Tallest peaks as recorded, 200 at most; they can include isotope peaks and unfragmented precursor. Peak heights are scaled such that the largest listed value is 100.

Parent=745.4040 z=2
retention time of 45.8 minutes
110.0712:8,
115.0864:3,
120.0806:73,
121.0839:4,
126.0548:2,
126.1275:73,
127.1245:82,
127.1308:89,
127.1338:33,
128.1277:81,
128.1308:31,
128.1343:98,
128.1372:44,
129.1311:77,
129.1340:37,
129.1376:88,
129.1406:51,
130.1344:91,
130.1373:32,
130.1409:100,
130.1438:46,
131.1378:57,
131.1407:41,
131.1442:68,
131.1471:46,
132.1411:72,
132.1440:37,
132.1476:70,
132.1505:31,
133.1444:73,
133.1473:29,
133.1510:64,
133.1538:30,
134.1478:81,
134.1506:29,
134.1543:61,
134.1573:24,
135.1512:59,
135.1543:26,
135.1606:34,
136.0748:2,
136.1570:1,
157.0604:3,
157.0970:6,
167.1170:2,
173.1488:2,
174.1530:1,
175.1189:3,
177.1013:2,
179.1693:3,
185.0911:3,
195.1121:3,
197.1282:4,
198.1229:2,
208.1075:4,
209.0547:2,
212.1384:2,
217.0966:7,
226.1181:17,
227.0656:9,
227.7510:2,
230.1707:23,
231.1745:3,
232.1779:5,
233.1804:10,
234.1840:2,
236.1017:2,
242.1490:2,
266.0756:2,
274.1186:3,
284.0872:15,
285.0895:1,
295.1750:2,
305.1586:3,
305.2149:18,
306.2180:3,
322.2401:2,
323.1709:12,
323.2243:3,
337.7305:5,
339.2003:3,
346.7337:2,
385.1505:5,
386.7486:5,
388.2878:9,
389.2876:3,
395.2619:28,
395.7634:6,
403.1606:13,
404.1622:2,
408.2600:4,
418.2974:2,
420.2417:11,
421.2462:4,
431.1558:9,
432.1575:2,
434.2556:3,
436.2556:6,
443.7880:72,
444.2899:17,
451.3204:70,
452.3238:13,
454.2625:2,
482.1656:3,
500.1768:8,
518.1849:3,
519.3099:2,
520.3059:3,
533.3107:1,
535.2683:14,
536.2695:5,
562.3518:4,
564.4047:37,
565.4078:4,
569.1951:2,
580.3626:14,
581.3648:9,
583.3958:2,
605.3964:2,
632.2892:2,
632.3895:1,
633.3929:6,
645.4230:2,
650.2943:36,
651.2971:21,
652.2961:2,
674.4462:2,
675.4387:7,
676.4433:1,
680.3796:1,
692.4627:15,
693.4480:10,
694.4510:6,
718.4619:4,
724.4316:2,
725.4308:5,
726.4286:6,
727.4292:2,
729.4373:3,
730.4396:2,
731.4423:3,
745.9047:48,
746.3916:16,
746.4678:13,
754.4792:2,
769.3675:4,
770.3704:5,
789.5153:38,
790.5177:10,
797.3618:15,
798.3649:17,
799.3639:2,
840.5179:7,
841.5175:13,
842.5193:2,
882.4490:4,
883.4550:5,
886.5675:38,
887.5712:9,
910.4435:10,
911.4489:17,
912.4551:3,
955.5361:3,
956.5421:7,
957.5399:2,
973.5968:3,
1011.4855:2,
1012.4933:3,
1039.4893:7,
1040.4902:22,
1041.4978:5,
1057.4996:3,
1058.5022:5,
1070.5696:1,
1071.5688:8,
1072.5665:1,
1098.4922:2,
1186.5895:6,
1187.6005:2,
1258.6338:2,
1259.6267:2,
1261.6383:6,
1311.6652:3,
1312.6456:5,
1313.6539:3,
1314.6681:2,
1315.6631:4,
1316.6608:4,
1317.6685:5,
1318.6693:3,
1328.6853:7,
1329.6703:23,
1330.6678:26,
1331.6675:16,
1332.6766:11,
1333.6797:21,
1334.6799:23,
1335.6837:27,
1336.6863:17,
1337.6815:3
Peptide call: [TMTpro]-DDDFLEK[TMTpro] (80%); or [TMTpro]-DDDFIEK[TMTpro] (20%)
Leucine and isoleucine cannot be told apart here.
Measured neutral mass: 1488.793 Da
Annotated peaks under the best match: 451.3204 y1+, 580.3626 y2+, 693.4480 y3+, 840.5179 y4+, 955.5361 y5+, 1070.5696 y6+, 420.2417 b1+, 535.2683 b2+, 650.2943 b3+, 797.3618 b4+, 910.4435 b5+, 1039.4893 b6+, 562.3518 y2-H2O+, 675.4387 y3-H2O+, 632.2892 b3-H2O+, 769.3675 a4+, 882.4490 a5+, 120.0806 immonium F, 305.2149 tag ion, 126.1275 reporter ion, 127.1245 reporter ion, 127.1308 reporter ion, 127.1338 reporter ion, 128.1277 reporter ion, 128.1308 reporter ion, 128.1343 reporter ion, 128.1372 reporter ion, 129.1311 reporter ion, 129.1340 reporter ion, 129.1376 reporter ion, 129.1406 reporter ion, 130.1344 reporter ion, 130.1373 reporter ion, 130.1409 reporter ion, 130.1438 reporter ion, 131.1378 reporter ion, 131.1407 reporter ion, 131.1442 reporter ion, 131.1471 reporter ion, 132.1411 reporter ion, 132.1440 reporter ion, 132.1476 reporter ion, 132.1505 reporter ion, 133.1444 reporter ion, 133.1473 reporter ion, 133.1510 reporter ion, 133.1538 reporter ion, 134.1478 reporter ion, 134.1506 reporter ion, 134.1543 reporter ion, 134.1573 reporter ion, 135.1512 reporter ion, 135.1543 reporter ion, 135.1606 reporter ion, 121.0839 immonium F M+1, 136.1570 reporter ion M+1, 306.2180 tag ion M+1, 421.2462 b1+ M+1, 452.3238 y1+ M+1, 536.2695 b2+ M+1, 581.3648 y2+ M+1, 651.2971 b3+ M+1, 652.2961 b3+ M+2, 676.4433 y3-H2O+ M+1, 694.4510 y3+ M+1

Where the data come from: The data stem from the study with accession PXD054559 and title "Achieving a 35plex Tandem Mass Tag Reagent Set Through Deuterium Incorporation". The sample was taken from Homo sapiens. Sample details: material: cells. The peptides come from proteins digested with trypsin. Acquired with HCD fragmentation.